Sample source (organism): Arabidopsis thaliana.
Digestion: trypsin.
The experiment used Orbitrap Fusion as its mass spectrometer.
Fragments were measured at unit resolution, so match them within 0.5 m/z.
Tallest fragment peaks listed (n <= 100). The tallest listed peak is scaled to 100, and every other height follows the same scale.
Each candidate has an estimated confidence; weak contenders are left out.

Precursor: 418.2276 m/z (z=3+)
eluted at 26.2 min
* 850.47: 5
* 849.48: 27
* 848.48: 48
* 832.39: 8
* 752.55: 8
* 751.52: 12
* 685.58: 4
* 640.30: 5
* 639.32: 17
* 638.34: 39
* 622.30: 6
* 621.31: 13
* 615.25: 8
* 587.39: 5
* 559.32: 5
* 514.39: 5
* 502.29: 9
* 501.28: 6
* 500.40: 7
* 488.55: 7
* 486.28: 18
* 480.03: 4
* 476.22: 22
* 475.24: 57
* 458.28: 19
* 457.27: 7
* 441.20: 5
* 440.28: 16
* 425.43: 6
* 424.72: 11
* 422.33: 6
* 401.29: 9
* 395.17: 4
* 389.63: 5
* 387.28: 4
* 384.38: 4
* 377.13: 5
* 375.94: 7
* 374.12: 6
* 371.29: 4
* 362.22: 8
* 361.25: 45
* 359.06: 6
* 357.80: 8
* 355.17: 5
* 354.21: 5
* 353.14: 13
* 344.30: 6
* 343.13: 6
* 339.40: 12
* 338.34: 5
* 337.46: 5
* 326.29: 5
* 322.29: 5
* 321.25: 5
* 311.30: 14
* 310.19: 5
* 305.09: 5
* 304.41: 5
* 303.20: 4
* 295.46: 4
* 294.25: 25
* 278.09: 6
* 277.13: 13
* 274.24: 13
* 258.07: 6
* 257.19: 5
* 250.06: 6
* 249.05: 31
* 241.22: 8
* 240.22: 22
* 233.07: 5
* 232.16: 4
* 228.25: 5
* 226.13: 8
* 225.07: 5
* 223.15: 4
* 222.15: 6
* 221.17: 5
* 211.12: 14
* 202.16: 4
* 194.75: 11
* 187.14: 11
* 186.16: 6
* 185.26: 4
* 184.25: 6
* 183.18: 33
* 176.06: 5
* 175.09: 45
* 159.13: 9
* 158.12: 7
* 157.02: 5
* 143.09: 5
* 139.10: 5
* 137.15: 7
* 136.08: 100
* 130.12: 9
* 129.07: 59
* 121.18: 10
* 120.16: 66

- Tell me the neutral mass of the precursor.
  1251.661 Da [(m/z − 1.00728) × 3].

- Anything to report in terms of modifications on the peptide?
  No.

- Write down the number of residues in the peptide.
  The peptide is 10 residues long.

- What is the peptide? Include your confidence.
  FEKPIYNSVR
Reliability: 99%

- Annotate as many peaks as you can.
  120.16,immonium F
136.08,immonium Y
175.09,y(1)
249.05,a(2)
274.24,y(2)
277.13,b(2)
361.25,y(3)
362.22,y(3)+i
424.72,y(7)^2
457.27,y(4)-H2O
458.28,y(4)-NH3
475.24,y(4)
476.22,y(4)+i
502.29,b(4)
621.31,y(5)-NH3
622.30,y(5)-NH3+i
638.34,y(5)
639.32,y(5)+i
751.52,y(6)
848.48,y(7)
849.48,y(7)+i